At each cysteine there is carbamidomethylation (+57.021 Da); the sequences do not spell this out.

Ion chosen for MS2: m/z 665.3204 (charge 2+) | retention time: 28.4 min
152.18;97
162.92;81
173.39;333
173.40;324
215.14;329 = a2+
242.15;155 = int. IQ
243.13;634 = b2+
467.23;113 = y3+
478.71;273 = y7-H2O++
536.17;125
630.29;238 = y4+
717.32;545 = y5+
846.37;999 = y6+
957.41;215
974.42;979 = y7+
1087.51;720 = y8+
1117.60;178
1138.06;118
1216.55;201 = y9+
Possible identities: {"LEIQESYYER": "99%"}
Precursor mass error: +1.1 ppm
Share of listed intensity explained: 78%
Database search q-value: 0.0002
From protein: Pup--protein ligase (pafA, A0A0D8FXC5)
Location: 282-291
Species: Ferrimicrobium acidiphilum
Peptide ends: one end was not made by the enzyme
Residues the ladder does not order: Y8-R10

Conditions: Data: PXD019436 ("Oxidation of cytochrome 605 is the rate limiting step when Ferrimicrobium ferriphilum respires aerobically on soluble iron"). Species: Ferrimicrobium acidiphilum DSM 19497. Experimental condition: run type: fraction series; strain: DSM 19497; material: cells; fraction: basic reverse phase fraction 05. Digestion: trypsin. The measurements used Orbitrap Fusion as the mass spectrometer and HCD for fragmentation.